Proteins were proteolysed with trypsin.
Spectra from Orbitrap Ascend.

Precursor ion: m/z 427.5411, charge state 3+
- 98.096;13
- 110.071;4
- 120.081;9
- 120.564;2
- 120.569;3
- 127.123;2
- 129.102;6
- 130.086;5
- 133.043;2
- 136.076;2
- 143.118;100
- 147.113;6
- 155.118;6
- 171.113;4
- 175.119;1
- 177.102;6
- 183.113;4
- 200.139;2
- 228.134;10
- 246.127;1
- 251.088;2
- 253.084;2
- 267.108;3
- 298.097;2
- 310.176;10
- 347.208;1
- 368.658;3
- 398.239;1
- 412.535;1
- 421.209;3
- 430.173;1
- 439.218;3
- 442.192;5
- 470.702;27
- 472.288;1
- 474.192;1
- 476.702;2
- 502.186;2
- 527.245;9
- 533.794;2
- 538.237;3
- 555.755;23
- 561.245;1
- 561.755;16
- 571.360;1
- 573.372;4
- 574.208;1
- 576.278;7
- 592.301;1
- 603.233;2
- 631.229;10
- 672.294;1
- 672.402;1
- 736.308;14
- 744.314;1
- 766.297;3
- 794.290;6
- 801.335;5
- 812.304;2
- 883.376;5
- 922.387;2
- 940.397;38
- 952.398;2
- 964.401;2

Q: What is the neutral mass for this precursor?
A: It is 1279.601 Da, since (m/z − 1.00728) × 3 gives that value.

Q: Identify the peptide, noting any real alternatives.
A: [+57.0215]-IGIGFC[+57.0215]HEYK 0.85; alternatively anything else 0.15

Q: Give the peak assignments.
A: 110.071 [Imm-H] | 120.081 [Imm-F] | 129.102 [y1-18] | 130.086 [y1-17] | 133.043 [Imm-C(cam)] | 136.076 [Imm-Y] | 143.118 [a1] | 147.113 [y1] | 171.113 [b1] | 200.139 [a2] | 228.134 [b2] | 267.108 [internal-HE] | 298.097 [internal-C[+57.0215]H] | 310.176 [y2] | 368.658 [y5(2+)] | 398.239 [b4] | 421.209 [y3-18] | 430.173 [internal-HEY] | 439.218 [y3] | 442.192 [y6(2+)] | 470.702 [y7(2+)] | 502.186 [internal-GFC[+57.0215]H] | 527.245 [y8(2+)] | 555.755 [y9(2+)] | 574.208 [internal-FC[+57.0215]HE] | 576.278 [y4] | 736.308 [y5] | 883.376 [y6] | 922.387 [y7-18] | 940.397 [y7]

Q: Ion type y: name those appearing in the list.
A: y1, y2, y3, y4, y5, y6, y7, y8 and y9.

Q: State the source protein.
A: Chromosome condensation protein dpy-27 (dpy-27, P48996), residues 662 to 671.

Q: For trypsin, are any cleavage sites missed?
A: No site was missed.

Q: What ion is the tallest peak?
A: You are looking at a1 at m/z 143.118, which corresponds to the first residue (I), charge 1+, minus CO.